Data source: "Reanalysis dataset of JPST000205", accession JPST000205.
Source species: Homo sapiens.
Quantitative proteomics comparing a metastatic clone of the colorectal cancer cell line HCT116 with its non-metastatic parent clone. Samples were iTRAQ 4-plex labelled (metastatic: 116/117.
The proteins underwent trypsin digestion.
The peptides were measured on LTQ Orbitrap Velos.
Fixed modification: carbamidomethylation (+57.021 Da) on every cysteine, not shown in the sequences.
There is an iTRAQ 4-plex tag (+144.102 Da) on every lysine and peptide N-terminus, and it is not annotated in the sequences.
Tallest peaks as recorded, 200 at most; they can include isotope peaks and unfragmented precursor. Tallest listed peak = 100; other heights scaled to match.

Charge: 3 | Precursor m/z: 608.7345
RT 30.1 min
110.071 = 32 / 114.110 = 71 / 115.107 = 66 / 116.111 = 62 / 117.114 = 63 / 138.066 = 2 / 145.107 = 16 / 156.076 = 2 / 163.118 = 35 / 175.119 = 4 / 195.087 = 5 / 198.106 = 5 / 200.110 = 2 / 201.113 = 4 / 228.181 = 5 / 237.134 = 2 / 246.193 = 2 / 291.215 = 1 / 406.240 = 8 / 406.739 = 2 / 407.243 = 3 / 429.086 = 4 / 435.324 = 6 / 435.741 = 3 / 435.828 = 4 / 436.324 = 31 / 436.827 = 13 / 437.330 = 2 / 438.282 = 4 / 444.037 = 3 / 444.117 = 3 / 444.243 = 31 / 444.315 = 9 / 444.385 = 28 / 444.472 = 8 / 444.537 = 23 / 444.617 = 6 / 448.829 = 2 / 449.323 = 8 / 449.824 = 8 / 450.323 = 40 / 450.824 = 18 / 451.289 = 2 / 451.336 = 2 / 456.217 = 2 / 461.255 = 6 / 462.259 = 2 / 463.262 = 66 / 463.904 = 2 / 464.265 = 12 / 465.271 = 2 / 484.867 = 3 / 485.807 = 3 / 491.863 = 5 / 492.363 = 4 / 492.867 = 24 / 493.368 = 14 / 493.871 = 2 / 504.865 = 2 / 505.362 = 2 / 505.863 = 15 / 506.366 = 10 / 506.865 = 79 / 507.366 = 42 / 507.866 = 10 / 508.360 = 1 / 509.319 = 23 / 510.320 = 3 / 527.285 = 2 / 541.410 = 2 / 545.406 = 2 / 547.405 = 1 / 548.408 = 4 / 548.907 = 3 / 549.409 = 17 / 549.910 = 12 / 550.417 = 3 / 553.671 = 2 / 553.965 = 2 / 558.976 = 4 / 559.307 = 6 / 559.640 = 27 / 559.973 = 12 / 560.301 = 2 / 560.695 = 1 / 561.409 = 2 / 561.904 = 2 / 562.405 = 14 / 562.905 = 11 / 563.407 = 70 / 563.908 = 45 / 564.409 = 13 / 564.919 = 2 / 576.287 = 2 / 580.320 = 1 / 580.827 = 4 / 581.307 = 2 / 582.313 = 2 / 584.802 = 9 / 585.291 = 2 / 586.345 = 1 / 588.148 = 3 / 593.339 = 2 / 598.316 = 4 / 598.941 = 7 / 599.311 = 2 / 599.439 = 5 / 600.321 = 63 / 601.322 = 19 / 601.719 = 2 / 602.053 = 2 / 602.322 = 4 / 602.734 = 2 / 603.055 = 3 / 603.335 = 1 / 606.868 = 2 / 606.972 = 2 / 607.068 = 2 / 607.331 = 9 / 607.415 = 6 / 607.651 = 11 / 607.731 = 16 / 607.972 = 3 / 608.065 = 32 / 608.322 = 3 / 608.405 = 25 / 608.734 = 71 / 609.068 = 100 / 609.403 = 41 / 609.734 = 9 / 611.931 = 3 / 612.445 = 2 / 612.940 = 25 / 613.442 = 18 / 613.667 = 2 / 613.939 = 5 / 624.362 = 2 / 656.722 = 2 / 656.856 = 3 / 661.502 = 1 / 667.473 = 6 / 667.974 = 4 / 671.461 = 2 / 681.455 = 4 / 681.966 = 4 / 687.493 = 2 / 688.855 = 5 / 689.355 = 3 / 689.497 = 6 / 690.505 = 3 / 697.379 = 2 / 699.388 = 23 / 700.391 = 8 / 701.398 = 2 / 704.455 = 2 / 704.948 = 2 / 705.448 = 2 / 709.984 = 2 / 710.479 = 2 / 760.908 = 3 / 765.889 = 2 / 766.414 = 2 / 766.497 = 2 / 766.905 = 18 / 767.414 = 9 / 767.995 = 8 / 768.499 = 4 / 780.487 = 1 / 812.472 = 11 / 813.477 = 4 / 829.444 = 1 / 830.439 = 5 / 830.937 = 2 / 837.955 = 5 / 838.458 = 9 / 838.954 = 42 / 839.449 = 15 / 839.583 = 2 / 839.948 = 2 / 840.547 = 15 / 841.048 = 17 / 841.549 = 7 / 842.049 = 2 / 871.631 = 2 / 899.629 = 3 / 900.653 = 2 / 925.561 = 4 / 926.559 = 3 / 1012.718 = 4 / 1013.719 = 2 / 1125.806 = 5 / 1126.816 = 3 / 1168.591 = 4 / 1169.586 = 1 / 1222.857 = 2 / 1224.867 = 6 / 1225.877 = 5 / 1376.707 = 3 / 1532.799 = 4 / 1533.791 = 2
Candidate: KKPILLVHGDK, probability 99%
Molecular formula: C74[13C]12H150N20[15N]4O18; Error: -1.5 ppm; Bond coverage: 8 of 10; Source protein: Tyrosyl-DNA phosphodiesterase 1 (TDP1, Q9NUW8); Residues: 221-231; Species: Homo sapiens; Measured neutral mass: 1823.182 Da
Peak labels:
110.071: imm. H
114.110: reporter
115.107: reporter
116.111: reporter
117.114: reporter
195.087: int. HG
237.134: int. VH
291.215: y1
406.240: y2
407.243: y2 M+1
450.323: b4^2
450.824: b4^2 M+1
463.262: y3
464.265: y3 M+1
465.271: y3 M+2
506.865: b5^2
507.366: b5^2 M+1
507.866: b5^2 M+2
563.407: b6^2
563.908: b6^2 M+1
564.409: b6^2 M+2
582.313: y4-H2O
600.321: y4
601.322: y4 M+1
602.322: y4 M+2
602.734: parent-H2O^3
603.055: parent-NH3^3
608.734: parent^3
609.068: parent^3 M+1
609.403: parent^3 M+2
609.734: parent^3 M+3
612.940: b7^2
613.442: b7^2 M+1
613.939: b7^2 M+2
661.502: a2
689.497: b2
690.505: b2 M+1
699.388: y5
700.391: y5 M+1
701.398: y5 M+2
709.984: b9^2
710.479: b9^2 M+1
812.472: y6
813.477: y6 M+1
899.629: b4
925.561: y7
926.559: y7 M+1
1012.718: b5
1013.719: b5 M+1
1125.806: b6
1126.816: b6 M+1
1224.867: b7
1225.877: b7 M+1